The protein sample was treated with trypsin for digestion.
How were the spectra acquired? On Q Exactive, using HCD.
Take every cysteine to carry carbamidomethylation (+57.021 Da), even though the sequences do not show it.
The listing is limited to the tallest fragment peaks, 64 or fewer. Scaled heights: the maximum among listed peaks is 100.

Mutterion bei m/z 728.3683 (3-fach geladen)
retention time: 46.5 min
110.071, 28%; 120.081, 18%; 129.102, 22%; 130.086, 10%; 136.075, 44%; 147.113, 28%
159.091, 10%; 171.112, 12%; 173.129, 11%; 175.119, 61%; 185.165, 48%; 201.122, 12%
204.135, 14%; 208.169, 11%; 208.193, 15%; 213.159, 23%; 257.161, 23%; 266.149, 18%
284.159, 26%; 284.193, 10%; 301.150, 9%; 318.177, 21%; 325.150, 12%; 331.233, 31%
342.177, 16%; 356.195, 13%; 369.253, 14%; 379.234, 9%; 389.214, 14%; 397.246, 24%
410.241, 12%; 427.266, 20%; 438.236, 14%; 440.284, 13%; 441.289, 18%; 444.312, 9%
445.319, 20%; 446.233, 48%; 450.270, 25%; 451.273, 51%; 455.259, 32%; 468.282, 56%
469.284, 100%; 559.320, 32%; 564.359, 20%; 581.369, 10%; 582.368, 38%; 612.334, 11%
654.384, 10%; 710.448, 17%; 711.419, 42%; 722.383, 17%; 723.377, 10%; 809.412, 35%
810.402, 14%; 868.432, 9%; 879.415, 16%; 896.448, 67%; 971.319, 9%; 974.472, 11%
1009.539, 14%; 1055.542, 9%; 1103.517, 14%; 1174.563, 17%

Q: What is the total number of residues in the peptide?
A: Length: 23 residues.

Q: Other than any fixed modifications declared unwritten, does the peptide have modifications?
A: Nope.

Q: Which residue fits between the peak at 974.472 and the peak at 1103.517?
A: The gap amounts to 129.045; the matching residue is glutamate (E) at residue mass 129.043.

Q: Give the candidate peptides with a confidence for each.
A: VIGTATSESGAEAISSYLGANGK
Assignment confidence: 99%

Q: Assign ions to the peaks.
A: 147.11 [y_1]; 204.14 [y_2]; 318.18 [y_3]; 389.21 [y_4]; 446.23 [y_5]; 559.32 [y_6]; 722.38 [y_7]; 809.41 [y_8]; 896.45 [y_9]; 1009.54 [y_10]; 213.16 [b_2]; 974.47 [b_11]; 1103.52 [b_12]; 1174.56 [b_13]; 129.10 [y_1-H2O]; 130.09 [y_1-NH3]; 301.15 [y_3-NH3]; 879.42 [y_9-NH3]; 612.33 [b_7-H2O]; 185.17 [a_2]; 356.20 [int(LGAN)]; 136.08 [Y immonium]

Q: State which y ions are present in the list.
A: y1, y2, y3, y4, y5, y6, y7, y8, y9 and y10.

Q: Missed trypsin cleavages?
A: No site was missed.

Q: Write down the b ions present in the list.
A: b2, b11, b12 and b13.